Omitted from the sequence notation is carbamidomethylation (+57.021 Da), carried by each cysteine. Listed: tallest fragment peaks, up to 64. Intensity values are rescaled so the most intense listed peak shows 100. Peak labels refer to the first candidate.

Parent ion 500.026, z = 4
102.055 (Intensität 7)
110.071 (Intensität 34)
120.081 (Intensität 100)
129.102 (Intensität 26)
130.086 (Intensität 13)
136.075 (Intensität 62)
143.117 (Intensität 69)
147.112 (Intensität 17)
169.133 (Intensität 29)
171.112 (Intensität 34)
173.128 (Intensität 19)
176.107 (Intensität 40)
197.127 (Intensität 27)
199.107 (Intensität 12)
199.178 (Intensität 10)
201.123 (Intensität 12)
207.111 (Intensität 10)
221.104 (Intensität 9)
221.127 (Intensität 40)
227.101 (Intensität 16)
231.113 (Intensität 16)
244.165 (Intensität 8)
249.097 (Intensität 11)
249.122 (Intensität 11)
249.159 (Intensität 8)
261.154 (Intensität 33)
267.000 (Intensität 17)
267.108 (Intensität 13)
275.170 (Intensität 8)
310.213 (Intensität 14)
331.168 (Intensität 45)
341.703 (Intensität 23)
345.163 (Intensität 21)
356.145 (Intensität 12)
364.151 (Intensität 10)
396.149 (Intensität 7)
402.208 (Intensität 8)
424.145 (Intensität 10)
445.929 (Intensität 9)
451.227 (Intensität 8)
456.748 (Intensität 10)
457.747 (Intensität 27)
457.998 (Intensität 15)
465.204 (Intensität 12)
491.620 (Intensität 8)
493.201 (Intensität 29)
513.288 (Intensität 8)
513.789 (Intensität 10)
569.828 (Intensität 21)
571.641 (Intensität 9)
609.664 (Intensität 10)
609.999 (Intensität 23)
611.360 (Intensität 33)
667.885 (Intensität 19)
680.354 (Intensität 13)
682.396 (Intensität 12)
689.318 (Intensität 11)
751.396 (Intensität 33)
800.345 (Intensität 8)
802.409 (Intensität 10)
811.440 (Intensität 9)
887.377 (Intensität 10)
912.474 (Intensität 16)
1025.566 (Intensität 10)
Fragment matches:
- y(1), 147.112
- y(2), 244.165
- y(5), 611.360
- y(6), 682.396
- y(6)++, 341.703
- y(7), 811.440
- y(8), 912.474
- y(8)++, 456.748
- y(9), 1025.566
- y(9)++, 513.288
- y(10)++, 569.828
- y(12)++, 667.885
- y(16)+++, 609.664
- b(2), 171.112
- y(1)-H2O, 129.102
- y(1)-NH3, 130.086
- a(2), 143.117
- int(PVL), 310.213
- int(PEE), 356.145
- int(EEH), 396.149
- int(PEEH), 493.201
- int(PEEHPV), 689.318
- immonium E, 102.055
- immonium H, 110.071
Candidates, best first:
1. VAPEEHPVLLTEAPRNPK | very high
Molecular formula: C89H145N25O27 | Share of listed intensity explained: 36% | Bond coverage: 10 of 17 | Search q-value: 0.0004 | Observed mass: 1996.075 Da

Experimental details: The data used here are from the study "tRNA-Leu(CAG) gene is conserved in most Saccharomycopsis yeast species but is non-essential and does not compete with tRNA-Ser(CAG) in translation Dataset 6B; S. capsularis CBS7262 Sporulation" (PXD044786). The sample originates from Saccharomycopsis capsularis. The proteins underwent trypsin digestion. The spectra come from Q Exactive, and fragmentation was by HCD.